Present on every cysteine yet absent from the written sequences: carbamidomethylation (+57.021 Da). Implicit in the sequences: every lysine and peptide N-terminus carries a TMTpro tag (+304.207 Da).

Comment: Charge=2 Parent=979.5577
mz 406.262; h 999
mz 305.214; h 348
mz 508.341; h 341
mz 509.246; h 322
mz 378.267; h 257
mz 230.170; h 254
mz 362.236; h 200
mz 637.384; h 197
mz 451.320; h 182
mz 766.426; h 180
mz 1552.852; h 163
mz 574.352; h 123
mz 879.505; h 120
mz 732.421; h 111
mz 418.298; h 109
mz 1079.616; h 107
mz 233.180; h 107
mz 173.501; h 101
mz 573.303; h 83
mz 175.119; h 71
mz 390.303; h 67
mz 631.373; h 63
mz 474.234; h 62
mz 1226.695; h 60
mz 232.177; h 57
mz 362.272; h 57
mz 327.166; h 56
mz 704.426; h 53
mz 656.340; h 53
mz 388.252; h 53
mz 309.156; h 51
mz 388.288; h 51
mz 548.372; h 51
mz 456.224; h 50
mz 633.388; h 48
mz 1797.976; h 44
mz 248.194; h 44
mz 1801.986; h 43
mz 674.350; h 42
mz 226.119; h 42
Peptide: TPAGTFVTLEEGK (prob. 99%)
Modified residues: only the fixed ones
Calculated monoisotopic mass: 1957.1017 Da
Explained intensity: 61%
Cleavages seen: 8 of 12
Organism: Rattus norvegicus
Observed mass: 1957.101 Da
Order taken from the database: P2-A3, F6-L9
Annotated peaks: [(451.320, "y1 +K"), (508.341, "y2 +G"), (637.384, "y3 +E"), (766.426, "y4 +E"), (1226.695, "y8"), (1552.852, "y12"), (406.262, "b1 +T"), (574.352, "b3 +PA"), (631.373, "b4 +G"), (732.421, "b5 +T"), (378.267, "a1"), (704.426, "a5"), (226.119, "internal-PAG"), (327.166, "internal-PAGT"), (474.234, "internal-PAGTF"), (573.303, "internal-PAGTFV"), (305.214, "tag ion")]

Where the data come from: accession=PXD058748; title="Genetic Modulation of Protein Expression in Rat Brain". Sample origin: Rattus norvegicus. Sample conditions: material: whole brain. The sample was digested using trypsin. Fragment spectra were generated by HCD and measured on Orbitrap Fusion.